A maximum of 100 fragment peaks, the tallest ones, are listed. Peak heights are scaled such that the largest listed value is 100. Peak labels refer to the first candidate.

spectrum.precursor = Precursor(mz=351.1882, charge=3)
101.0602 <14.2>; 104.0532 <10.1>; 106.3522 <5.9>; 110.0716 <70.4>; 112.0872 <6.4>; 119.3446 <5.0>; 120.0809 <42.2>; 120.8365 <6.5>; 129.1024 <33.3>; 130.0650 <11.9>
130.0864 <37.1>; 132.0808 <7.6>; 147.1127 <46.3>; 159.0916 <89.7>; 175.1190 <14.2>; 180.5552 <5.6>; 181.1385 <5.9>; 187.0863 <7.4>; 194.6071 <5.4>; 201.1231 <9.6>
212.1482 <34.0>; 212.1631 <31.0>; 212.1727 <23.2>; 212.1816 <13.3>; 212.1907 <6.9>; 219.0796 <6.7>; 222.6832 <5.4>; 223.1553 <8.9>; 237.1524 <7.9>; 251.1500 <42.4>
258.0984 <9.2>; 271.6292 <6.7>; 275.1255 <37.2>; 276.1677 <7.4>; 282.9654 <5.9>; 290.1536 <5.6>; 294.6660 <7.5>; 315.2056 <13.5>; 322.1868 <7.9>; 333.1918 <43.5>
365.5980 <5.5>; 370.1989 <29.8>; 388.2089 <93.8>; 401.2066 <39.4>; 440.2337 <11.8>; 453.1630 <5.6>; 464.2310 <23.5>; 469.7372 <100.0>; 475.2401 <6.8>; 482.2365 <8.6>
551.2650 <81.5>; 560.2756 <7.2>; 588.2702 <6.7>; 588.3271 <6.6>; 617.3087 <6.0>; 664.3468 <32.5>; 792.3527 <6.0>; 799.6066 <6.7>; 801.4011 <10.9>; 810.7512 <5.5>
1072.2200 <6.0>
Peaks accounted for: y7++ = 469.7372, b3 = 388.2089, immonium W = 159.0916, y4 = 551.2650, immonium H = 110.0716, y1 = 147.1127, y2 = 333.1918, b2 = 251.1500, y6++ = 401.2066, HH internal = 275.1255, y1-NH3 = 130.0864, y1-H2O = 129.1024, y5 = 664.3468, b3-H2O = 370.1989, y3 = 464.2310, y6 = 801.4011, immonium M = 104.0532, IS internal = 201.1231, a2 = 223.1553, b5++ = 294.6660, HHIS internal = 475.2401, SM internal = 219.0796, b5 = 588.3271, b3++ = 194.6071
Matches:
1. LHHISMWK, firm
Mods: none | Molecular formula: C49H74N14O10S | Error: -0.5 ppm | Bond coverage: 7 of 7 | Source protein: DNA repair protein REV1 (REV1, Q9UBZ9) | Stretches of unproven order: none

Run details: This sample is of Homo sapiens origin. The sample: strain: U2OS; material: cells; method: Q Exactive HF. Protein digestion was performed with trypsin. Method used for fragmentation: HCD.